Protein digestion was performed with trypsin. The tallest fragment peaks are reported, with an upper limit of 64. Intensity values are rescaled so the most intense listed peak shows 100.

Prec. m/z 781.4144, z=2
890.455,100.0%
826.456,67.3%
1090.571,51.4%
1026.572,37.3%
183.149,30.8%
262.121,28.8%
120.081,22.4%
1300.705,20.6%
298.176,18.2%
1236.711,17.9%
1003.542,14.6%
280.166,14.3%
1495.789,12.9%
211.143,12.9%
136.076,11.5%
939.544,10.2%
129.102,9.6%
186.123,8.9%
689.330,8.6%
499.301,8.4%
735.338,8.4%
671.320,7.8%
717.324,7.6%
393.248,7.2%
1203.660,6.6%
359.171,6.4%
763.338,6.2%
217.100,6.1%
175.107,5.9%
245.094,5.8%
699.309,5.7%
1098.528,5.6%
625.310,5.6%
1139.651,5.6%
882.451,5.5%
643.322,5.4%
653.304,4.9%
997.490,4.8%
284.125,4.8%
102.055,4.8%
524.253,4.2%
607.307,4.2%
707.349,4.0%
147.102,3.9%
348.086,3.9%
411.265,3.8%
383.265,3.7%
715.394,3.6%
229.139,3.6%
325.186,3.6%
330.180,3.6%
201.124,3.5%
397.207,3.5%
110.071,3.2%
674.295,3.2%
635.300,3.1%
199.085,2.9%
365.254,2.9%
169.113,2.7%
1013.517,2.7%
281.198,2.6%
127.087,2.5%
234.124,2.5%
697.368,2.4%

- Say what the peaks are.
  890.455: y8; 826.456: y8-64; 1090.571: y10; 1026.572: y10-64; 262.121: b2; 120.081: immonium F; 1300.705: y12; 298.176: int PIS; 1236.711: y12-64; 1003.542: y9; 280.166: int PIS-18; 939.544: y9-64; 499.301: y5; 1203.660: y11; 359.171: b3; 245.094: b2-17; 411.265: int PISL; 325.186: int NPI; 397.207: y7^2; 234.124: a2

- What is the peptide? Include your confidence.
  FNPISLPM(ox)FPGGIR
Reliability: confident, 99%

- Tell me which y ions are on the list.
  y5, y7, y8, y9, y10, y11 and y12.

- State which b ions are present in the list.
  b2 and b3.

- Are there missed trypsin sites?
  Zero.

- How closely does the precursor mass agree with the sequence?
  Taking 781.4134 as the calculated m/z, the error equals +1.3 ppm.